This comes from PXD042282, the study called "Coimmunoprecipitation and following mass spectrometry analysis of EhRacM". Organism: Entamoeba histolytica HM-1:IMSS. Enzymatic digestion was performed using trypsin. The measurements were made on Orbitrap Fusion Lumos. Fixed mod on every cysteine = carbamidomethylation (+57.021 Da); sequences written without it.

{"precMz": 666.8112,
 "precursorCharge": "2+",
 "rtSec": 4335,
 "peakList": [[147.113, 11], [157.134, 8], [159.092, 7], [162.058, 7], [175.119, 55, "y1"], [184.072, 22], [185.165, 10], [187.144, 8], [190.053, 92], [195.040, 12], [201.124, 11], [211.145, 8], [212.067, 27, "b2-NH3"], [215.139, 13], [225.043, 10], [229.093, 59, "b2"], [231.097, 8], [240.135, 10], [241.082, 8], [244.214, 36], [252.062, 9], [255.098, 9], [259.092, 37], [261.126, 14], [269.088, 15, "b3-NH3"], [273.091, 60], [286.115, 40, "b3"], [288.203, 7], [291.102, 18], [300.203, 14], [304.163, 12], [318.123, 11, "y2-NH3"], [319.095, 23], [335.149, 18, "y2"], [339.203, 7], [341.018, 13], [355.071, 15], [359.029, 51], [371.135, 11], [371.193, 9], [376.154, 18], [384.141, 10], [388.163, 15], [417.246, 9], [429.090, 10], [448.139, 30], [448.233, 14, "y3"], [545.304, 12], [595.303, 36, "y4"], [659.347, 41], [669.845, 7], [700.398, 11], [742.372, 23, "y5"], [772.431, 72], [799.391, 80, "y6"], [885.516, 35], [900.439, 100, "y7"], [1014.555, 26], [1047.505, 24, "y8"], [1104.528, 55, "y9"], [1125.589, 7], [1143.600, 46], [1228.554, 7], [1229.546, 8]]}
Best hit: NNGFTGFFICR (prob. 0.99)
Monoisotopic mass: 1331.6081 Da; Mass error: -0.2 ppm; Matched intensity: 37%; Neutral mass: 1331.608 Da